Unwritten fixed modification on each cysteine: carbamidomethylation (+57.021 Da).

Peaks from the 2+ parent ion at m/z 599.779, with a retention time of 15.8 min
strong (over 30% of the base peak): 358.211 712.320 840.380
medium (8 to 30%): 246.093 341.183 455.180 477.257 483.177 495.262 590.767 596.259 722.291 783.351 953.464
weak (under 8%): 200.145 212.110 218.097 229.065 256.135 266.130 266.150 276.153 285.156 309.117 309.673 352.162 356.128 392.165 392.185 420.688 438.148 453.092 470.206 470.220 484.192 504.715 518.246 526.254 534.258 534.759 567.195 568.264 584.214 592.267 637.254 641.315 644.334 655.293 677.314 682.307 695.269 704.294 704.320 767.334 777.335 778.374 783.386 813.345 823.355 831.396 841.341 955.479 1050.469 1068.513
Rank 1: MNIGAGCHPNK 99%
Elemental formula: C48H79N17O15S2 | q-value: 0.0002 | Neutral mass: 1197.543 Da | Order taken from the database: P9-K11
Peaks accounted for: 358.211 (y3), 495.262 (y4), 655.293 (y5), 712.320 (y6), 783.351 (y7), 392.185 (y7(2+)), 840.380 (y8), 420.688 (y8(2+)), 953.464 (y9), 534.258 (y10(2+)), 246.093 (b2), 704.294 (b7), 841.341 (b8), 341.183 (y3-17), 477.257 (y4-18), 823.355 (y8-17), 1050.469 (y10-17), 229.065 (b2-17), 470.206 (b5-17), 526.254 (b6-18), 218.097 (a2), 813.345 (a8), 590.767 (precursor-18(2+)), 285.156 (int. NIG)

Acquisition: Experimental condition: extract: PBS wash with protease inhibitors. Digestion was done with trypsin. Source instrument: timsTOF Pro.